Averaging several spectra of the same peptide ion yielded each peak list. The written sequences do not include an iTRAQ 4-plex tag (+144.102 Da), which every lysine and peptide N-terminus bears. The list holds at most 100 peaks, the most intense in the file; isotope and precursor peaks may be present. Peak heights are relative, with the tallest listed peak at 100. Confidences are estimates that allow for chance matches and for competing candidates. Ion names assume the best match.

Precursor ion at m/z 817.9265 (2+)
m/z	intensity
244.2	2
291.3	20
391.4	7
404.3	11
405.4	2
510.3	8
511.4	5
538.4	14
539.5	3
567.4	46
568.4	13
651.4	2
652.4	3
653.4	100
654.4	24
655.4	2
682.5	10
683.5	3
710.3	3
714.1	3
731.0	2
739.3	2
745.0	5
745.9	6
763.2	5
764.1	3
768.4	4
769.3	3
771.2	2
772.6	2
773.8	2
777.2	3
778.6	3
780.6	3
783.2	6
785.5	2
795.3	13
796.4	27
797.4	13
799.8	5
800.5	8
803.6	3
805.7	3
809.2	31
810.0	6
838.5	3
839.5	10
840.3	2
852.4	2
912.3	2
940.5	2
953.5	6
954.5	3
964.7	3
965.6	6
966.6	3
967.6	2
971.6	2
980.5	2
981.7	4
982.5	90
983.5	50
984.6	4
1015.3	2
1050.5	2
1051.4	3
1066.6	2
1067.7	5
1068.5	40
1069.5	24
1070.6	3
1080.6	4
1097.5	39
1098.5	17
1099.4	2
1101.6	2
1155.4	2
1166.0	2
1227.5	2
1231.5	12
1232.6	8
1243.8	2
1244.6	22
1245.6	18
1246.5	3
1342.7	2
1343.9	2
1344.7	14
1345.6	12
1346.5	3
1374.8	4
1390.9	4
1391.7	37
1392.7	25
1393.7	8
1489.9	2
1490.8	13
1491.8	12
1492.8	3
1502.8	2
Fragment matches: y1 = 291.3 | y2 = 404.3 | y3 = 567.4 | y4 = 682.5 | y5 = 796.4 | y6 = 982.5 | y7 = 1097.5 | y8 = 1244.6 | y9 = 1391.7 | b1 = 244.2 | b2 = 391.4 | b3 = 538.4 | b4 = 653.4 | b5 = 839.5 | b6 = 953.5 | b7 = 1068.5 | b8 = 1231.5 | b9 = 1344.7 | y7-NH3 = 1080.6 | y8-NH3 = 1227.5 | b7-H2O = 1050.5 | b7-NH3 = 1051.4 | a3 = 510.3 | p-H2O++ = 809.2 | y2 13C = 405.4 | b3 13C = 539.5 | y3 13C = 568.4 | b4 13C = 654.4 | y4 13C = 683.5 | y5 13C = 797.4 | b5 13C = 840.3 | b6 13C = 954.5 | y6 13C = 983.5 | b7 13C = 1069.5 | y7 13C = 1098.5 | b8 13C = 1232.6 | y8 13C = 1245.6 | b9 13C = 1345.6 | y9 13C = 1392.7
Sequences that fit: {"VFFDWNDYLK": "confident, 99%"}
PTMs: only the fixed ones
Elemental formula: C75[13C]6H111N15[15N]2O19
Calculated mass: 1633.8384 Da
Matched intensity: 78%
Cleavages seen: 9 of 9
Protein's organism: Arabidopsis thaliana

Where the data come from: This one is from Arabidopsis thaliana. Frag. method: CID. MS2 resolution: low (0.5 m/z tolerance).